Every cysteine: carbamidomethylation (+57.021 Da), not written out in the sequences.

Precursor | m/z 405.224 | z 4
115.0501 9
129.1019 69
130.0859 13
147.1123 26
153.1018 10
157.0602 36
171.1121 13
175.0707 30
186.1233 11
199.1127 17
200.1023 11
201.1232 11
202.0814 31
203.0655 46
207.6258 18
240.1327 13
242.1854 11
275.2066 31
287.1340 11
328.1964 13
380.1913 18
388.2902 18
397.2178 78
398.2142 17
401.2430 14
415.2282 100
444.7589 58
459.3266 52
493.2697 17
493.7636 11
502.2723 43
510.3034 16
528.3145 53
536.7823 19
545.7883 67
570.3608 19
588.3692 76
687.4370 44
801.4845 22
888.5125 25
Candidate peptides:
#1 KQASLSDSNVEALKK - 0.99
Mods: none; Calculated monoisotopic mass: 1616.8733 Da; Intensity explained: 89%; Backbone bonds with an ion: 12 of 14; Protein match: Acetyl-coenzyme A thioesterase (ACOT12, Q8WYK0); Position in protein: 347-361; Organism: Homo sapiens; Order not fixed by the main ion series: K1-A3
Peak annotations: y1-H2O 129.1019; y1-NH3 130.0859; y1 147.1123; int SD-CO 175.0707; b4-H2O++ 199.1127; int QA 200.1023; int SL 201.1232; int SN 202.0814; int SD 203.0655; b2-NH3 240.1327; int LK 242.1854; y2 275.2066; int QAS 287.1340; b3 328.1964; y3 388.2902; b4-H2O 397.2178; y7++ 401.2430; b4 415.2282; y8++ 444.7589; y4 459.3266; y9-H2O++ 493.2697; y9-NH3++ 493.7636; y9++ 502.2723; b5-H2O 510.3034; b5 528.3145; y10-H2O++ 536.7823; y10++ 545.7883; y5-H2O 570.3608; y5 588.3692; y6 687.4370; y7 801.4845; y8 888.5125

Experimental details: The sample was sourced from Homo sapiens. Peptides were fragmented with HCD.